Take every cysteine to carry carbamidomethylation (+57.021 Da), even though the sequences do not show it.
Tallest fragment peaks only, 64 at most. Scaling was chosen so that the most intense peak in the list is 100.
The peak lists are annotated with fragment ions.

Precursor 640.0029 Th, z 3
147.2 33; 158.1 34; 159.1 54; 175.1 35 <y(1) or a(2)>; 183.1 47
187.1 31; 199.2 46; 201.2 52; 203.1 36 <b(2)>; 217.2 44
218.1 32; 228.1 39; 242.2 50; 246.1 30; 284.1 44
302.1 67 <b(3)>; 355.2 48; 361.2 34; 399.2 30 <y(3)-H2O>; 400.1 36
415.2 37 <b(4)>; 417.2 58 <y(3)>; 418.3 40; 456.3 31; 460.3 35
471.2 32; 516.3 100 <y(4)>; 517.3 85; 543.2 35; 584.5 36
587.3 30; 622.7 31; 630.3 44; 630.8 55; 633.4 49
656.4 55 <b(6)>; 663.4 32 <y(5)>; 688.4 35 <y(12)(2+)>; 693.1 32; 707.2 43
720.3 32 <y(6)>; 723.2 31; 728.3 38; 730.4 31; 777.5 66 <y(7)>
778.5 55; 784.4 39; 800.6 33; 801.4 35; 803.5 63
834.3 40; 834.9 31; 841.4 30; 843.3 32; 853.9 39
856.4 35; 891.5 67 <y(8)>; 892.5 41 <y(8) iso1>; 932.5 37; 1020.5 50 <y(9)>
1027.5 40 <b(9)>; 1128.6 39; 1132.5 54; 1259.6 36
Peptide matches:
  DSVIQIIEENGGFVIER [confident]
Chemical formula: C84H136N22O29
Precursor error: +1.3 ppm
Source protein: Branched-chain-amino-acid aminotransferase (ilvE, A9A1W7)
Residues: 221-237
Organism: Nitrosopumilus maritimus
Neutral mass: 1916.987 Da
Residues whose order the peaks leave open: D1-S2, I7-E8, I15-R17

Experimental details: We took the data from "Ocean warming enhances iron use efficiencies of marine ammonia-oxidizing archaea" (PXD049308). Sampled organism(s): Nitrosopumilus maritimus SCM1. Proteins were proteolysed with trypsin. The spectra were recorded on Orbitrap Fusion. Fragment m/z values are accurate only to about 0.5.